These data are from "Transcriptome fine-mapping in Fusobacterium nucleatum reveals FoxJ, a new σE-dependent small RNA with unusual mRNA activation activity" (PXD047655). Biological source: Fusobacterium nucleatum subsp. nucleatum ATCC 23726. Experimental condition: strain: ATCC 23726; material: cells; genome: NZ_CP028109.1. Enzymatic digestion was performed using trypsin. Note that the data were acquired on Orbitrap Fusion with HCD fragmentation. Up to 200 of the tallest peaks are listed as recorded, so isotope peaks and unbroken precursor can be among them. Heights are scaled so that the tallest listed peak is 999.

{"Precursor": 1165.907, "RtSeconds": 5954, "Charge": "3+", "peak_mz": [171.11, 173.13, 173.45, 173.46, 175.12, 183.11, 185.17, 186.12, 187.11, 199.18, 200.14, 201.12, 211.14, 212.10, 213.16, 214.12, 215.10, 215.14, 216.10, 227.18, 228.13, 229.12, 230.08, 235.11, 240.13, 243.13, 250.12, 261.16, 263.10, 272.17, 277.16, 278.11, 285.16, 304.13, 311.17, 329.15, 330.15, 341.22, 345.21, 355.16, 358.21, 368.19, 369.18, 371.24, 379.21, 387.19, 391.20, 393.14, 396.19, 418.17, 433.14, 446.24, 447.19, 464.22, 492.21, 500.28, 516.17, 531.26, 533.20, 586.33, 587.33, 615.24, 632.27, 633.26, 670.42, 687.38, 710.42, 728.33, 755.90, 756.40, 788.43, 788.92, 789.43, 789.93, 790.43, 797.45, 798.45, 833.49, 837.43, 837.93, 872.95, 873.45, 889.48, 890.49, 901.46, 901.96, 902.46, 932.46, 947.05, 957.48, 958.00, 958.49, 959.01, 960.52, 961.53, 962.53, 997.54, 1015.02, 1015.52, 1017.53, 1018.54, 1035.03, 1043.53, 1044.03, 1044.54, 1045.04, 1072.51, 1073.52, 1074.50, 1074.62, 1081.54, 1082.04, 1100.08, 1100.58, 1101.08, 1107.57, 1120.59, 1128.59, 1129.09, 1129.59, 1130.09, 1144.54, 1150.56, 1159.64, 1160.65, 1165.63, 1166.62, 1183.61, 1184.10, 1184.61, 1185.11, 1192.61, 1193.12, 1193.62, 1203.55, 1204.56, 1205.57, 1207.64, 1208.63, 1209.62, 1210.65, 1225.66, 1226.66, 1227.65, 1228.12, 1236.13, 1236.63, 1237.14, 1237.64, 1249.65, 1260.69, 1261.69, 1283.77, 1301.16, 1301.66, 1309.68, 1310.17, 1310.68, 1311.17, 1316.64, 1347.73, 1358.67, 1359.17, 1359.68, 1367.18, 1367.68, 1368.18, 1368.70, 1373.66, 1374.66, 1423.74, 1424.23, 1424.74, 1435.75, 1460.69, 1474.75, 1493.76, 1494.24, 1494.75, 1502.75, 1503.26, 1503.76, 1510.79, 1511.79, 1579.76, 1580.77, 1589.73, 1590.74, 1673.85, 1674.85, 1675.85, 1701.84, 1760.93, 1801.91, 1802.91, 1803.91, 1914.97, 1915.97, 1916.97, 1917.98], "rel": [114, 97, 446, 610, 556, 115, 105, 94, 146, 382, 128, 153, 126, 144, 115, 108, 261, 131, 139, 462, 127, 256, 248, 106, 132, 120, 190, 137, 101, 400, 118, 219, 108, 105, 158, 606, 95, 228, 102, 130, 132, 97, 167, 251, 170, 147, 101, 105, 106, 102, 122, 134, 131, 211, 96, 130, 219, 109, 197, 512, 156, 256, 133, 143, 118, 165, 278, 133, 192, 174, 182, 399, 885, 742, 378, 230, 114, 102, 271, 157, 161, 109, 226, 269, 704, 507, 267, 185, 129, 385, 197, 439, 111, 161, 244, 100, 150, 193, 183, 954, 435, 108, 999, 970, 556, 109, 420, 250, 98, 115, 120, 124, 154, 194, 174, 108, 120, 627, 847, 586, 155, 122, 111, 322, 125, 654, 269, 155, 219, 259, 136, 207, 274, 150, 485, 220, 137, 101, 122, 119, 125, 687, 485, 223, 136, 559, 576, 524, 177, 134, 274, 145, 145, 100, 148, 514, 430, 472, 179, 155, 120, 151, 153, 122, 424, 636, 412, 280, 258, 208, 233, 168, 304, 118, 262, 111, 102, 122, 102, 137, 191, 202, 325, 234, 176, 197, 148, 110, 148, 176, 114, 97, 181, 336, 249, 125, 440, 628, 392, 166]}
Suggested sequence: VDNYGTIDFSQGIGNIGAYSYTK[Methyl]GATTTPNSIR
Confidence: high, 90%
Could also be: none found
PTMs: methylation on K23
Chemical formula: C153H235N41O53
Monoisotopic mass: 3494.6954 Da
Matched intensity: 54%
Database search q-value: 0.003
Source protein: Autotransporter beta-domain protein (HMPREF0397_1283, D5RDJ8)
Species: Fusobacterium nucleatum
Measured neutral mass: 3494.699 Da
Ion assignments:
171.11: internal-GI
173.13: internal-SI-CO
175.12: y1
183.11: internal-SI-H2O
187.11: a2
200.14: internal-K[Methyl]G
201.12: internal-SI
212.10: internal-PN
215.10: b2
215.14: internal-TI
216.10: internal-SQ
228.13: internal-NI
229.12: internal-ID
230.08: internal-DN
235.11: internal-FS
250.12: internal-NY-CO
263.10: internal-DF
278.11: internal-NY
285.16: y5-NH3++
329.15: b3
330.15: b3 13C
358.21: y3-NH3
387.19: internal-GTID
393.14: internal-DNY
464.22: a4
492.21: b4
586.33: y5
587.33: y5 13C
632.27: b6-H2O
633.26: b6-NH3
687.38: y6
755.90: y14++
756.40: y14++ 13C
788.43: y7
837.43: y15++
837.93: y15++ 13C
872.95: y16++
873.45: y16++ 13C
889.48: y8
901.46: y17++
901.96: y17++ 13C
902.46: y17++ 13C2
958.00: y18++
960.52: y9
1015.02: y19++
1015.52: y19++ 13C
1017.53: y10
1018.54: y10 13C
1035.03: y20-NH3++
1043.53: y20++
1044.03: y20++ 13C
1044.54: y20++ 13C2
1045.04: y20++ 13C3
1100.08: y21++
1100.58: y21++ 13C
1101.08: y21++ 13C2
1128.59: y22++
1129.09: y22++ 13C
1129.59: y22++ 13C2
1130.09: y22++ 13C3
1159.64: y11
1160.65: y11 13C
1183.61: y23-H2O++
1184.10: y23-H2O++ 13C
1184.61: y23-H2O++ 13C2
1185.11: y23-H2O++ 13C3
1192.61: y23++
1193.12: y23++ 13C
1193.62: y23++ 13C2
1236.13: y24++
1236.63: y24++ 13C
1237.14: y24++ 13C2
1237.64: y24++ 13C3
1260.69: y12
1261.69: y12 13C
1301.16: y25-NH3++
1301.66: y25-NH3++ 13C
1309.68: y25++
1310.17: y25++ 13C
1310.68: y25++ 13C2
1358.67: y26-NH3++
1359.17: y26-NH3++ 13C
1359.68: y26-NH3++ 13C2
1367.18: y26++
1367.68: y26++ 13C
1368.18: y26++ 13C2
1493.76: y14-NH3
1494.75: y14-NH3 13C
1502.75: y29++
1503.26: y29++ 13C
1503.76: y29++ 13C2
1510.79: y14
1511.79: y14 13C
1673.85: y15
1674.85: y15 13C
1675.85: y15 13C2
1801.91: y17
1802.91: y17 13C
1803.91: y17 13C2